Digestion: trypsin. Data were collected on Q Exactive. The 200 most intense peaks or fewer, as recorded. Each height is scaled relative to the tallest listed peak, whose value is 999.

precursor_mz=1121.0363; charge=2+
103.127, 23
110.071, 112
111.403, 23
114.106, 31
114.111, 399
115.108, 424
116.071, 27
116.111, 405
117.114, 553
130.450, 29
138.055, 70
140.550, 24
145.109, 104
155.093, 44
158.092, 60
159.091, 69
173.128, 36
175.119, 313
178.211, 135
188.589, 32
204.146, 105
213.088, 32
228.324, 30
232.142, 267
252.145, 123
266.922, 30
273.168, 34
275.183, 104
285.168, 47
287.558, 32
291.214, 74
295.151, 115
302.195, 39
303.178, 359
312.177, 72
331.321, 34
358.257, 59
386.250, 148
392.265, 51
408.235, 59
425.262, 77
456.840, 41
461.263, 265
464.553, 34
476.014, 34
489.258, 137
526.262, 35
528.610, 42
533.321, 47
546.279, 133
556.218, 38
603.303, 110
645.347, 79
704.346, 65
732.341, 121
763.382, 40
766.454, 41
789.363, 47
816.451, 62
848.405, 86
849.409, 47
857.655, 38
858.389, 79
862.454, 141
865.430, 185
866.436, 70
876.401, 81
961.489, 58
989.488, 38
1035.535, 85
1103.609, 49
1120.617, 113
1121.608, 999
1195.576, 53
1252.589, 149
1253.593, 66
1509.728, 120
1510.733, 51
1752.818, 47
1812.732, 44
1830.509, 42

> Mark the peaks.
* 110.071 = immonium H
* 114.106 = reporter ion
* 114.111 = reporter ion
* 115.108 = reporter ion
* 116.111 = reporter ion
* 117.114 = reporter ion
* 145.109 = intact tag
* 158.092 = y1-NH3
* 159.091 = immonium W
* 175.119 = y1
* 204.146 = a1
* 232.142 = b1
* 275.183 = a2
* 285.168 = b2-H2O
* 295.151 = y2-NH3
* 303.178 = b2
* 312.177 = y2
* 408.235 = y3-NH3
* 425.262 = y3
* 461.263 = a3
* 489.258 = b3
* 546.279 = b4
* 603.303 = b5
* 645.347 = y5
* 704.346 = a6
* 732.341 = b6
* 789.363 = b7
* 848.405 = y16++
* 858.389 = b8-H2O
* 865.430 = y7
* 866.436 = y7 13C
* 876.401 = b8
* 961.489 = y8-NH3
* 989.488 = b9
* 1035.535 = y9
* 1195.576 = y10
* 1252.589 = y11
* 1253.593 = y11 13C
* 1509.728 = y14
* 1510.733 = y14 13C
* 1752.818 = y17

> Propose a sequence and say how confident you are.
[iTRAQ4plex]-SAWGGEGSLGC[Carbamidomethyl]GIGYGYLHR
Match probability: 99%
Alternative assignments: -

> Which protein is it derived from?
Golgi reassembly-stacking protein 2 (Gorasp2, Q99JX3), residues 182 to 201.